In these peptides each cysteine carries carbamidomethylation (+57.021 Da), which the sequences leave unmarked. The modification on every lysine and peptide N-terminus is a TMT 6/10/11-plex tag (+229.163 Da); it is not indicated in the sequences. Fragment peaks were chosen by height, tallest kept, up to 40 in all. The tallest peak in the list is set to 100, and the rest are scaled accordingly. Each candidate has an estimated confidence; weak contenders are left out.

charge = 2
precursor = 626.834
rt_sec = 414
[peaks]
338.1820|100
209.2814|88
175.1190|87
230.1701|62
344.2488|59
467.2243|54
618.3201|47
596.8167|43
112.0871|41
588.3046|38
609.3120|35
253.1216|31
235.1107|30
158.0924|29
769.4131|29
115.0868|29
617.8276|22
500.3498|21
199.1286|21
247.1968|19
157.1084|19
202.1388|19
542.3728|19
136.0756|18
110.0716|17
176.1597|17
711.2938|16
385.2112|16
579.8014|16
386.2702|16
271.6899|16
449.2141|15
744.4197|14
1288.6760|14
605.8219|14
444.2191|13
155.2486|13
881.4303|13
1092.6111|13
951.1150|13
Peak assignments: y1 = 175.12, y2 = 338.18, y3 = 467.22, y5 = 711.29, b1 = 386.27, b2 = 542.37, y1-H2O = 157.11, y1-NH3 = 158.09, y3-H2O = 449.21, b4-NH3 = 769.41, b4-NH3²⁺ = 385.21, parent-H2O²⁺ = 617.83, parent-NH3²⁺ = 618.32, immonium R-NH3 = 112.09, immonium Y = 136.08, cleaved tag = 230.17
Sequence: RREDEYR (prob. 0.95)
Modified residues: only the fixed ones; Theoretical neutral mass: 1251.6523 Da; Matched intensity: 49%; Cleavages seen: 5 of 6; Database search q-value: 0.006; Species: Homo sapiens; Order not fixed by the main ion series: E3-D4

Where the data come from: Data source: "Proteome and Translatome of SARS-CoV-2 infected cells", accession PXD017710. Source species: Homo sapiens. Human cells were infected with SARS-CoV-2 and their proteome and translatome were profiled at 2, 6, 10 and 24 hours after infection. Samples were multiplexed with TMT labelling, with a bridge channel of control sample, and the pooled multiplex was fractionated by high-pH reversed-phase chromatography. Experimental condition: run type: fraction series; material: cells; fraction: 1. Enzyme used for proteolysis: trypsin. Which instrument and fragmentation? Q Exactive HF and HCD.